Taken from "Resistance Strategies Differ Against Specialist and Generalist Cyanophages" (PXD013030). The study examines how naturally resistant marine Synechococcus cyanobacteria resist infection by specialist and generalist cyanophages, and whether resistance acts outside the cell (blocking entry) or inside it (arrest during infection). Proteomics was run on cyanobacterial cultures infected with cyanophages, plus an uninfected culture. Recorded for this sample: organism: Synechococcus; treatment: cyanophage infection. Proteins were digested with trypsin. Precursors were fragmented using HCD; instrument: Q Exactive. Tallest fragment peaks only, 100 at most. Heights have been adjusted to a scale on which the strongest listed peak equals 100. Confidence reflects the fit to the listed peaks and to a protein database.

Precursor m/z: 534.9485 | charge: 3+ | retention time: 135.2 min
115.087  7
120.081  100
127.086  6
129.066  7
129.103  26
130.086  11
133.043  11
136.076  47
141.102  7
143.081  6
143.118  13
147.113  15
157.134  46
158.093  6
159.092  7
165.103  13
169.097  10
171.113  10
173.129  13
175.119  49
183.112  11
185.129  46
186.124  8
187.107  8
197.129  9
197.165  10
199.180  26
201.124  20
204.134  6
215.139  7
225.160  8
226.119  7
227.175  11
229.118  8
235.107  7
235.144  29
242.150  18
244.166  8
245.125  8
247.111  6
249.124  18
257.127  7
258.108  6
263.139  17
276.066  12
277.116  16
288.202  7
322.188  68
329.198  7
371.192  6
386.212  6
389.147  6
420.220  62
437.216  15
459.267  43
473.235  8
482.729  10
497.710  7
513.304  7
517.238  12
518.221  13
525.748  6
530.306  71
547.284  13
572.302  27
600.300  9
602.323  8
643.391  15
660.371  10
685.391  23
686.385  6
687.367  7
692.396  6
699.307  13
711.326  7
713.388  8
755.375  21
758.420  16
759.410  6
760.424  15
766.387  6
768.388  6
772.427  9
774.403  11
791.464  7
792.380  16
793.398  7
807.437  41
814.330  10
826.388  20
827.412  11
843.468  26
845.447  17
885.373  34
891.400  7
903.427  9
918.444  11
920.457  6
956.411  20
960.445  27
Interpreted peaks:
* 129.07 = b1
* 133.04 = imm(C(cam))
* 158.09 = y1-NH3
* 175.12 = y1
* 242.15 = int(LAG)
* 257.13 = int(AGQ)
* 371.19 = y7-NH3++
* 389.15 = int(IC[Carbamidomethyl]D)
* 459.27 = y4
* 473.24 = b4
* 530.31 = y5
* 572.30 = b5
* 643.39 = y6
* 685.39 = b6
* 687.37 = y12++
* 758.42 = y7
* 827.41 = b7-H2O
* 918.44 = y8
* 960.45 = b8
Candidate: [Carbamidomethyl]-ATKDVIC[Carbamidomethyl]DLAGQVR, 0.50; else ATK[Carbamidomethyl]DVIC[Carbamidomethyl]DLAGQVR, 0.15
The peaks do not settle the modification site.